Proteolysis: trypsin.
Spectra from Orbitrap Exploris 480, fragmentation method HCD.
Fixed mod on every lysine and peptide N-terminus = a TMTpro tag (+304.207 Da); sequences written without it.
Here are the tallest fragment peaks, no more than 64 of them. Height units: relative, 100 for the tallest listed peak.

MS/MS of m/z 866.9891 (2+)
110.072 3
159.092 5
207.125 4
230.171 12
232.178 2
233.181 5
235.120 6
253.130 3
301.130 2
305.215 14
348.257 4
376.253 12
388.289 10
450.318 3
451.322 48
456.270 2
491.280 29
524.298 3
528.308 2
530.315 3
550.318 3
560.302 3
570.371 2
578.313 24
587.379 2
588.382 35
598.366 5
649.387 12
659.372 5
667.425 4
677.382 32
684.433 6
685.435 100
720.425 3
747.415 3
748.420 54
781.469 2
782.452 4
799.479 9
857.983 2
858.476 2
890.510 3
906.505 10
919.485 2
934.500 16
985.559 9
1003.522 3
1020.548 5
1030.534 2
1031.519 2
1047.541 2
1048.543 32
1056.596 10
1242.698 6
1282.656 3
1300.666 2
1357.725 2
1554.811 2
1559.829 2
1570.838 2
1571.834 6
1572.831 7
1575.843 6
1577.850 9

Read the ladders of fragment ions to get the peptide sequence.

The precursor is at m/z 866.9891, its charge is 2+, and its neutral mass is 1731.964 Da.

y series, C-terminal residue first, counted from water plus a proton (19.018):
y1 451.322: +432.304 = K(+304.21)
y2 588.382: +137.060 = H
y3 685.435: +97.053 = P
y4 799.479: +114.044 = N
y5 985.559: +186.080 = W
y6 1056.596: +71.037 = A
y8 1242.698: +186.102 = a gap that fits S + V (order open)
y9 1357.725: +115.027 = D
From the end of the y ladder to the whole peptide (MH+): 375.25 = A with the terminal +304.21

Series: b; read from: N-terminus; start: a proton (1.007):
b1 376.253: +375.246 = A with the terminal +304.21
b2 491.280: +115.027 = D
b3 578.313: +87.033 = S
b4 677.382: +99.069 = V
b5 748.420: +71.038 = A
b6 934.500: +186.080 = W
b7 1048.543: +114.043 = N
b9 1282.656: +234.113 = a gap that fits A + Y, or F + S, or H + P (order open)
The last b ion falls 432.30 short of MH+ minus water, which corresponds to K(+304.21)

The spectrum matches ADSVAWNPHK, whose calculated mass is 1731.955 Da.

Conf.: 0.99
Peak labels: 451.322 = y1 +K, 588.382 = y2 +H, 685.435 = y3 +P, 799.479 = y4 +N, 985.559 = y5 +W, 1056.596 = y6 +A, 1242.698 = y8 +SV, 1357.725 = y9 +D, 376.253 = b1 +A, 491.280 = b2 +D, 578.313 = b3 +S, 677.382 = b4 +V, 748.420 = b5 +A, 934.500 = b6 +W, 1048.543 = b7 +N, 1282.656 = b9 +PH, 570.371 = y2-H2O, 667.425 = y3-H2O, 781.469 = y4-H2O, 782.452 = y4-NH3, 560.302 = b3-H2O, 659.372 = b4-H2O, 1030.534 = b7-H2O, 1031.519 = b7-NH3, 348.257 = a1, 550.318 = a3, 649.387 = a4, 720.425 = a5, 906.505 = a6, 1020.548 = a7, 857.983 = prec-H2O^2, 858.476 = prec-NH3^2, 207.125 = internal PH-CO, 235.120 = internal PH, 301.130 = internal WN, 110.072 = immonium H, 159.092 = immonium W, 305.215 = whole tag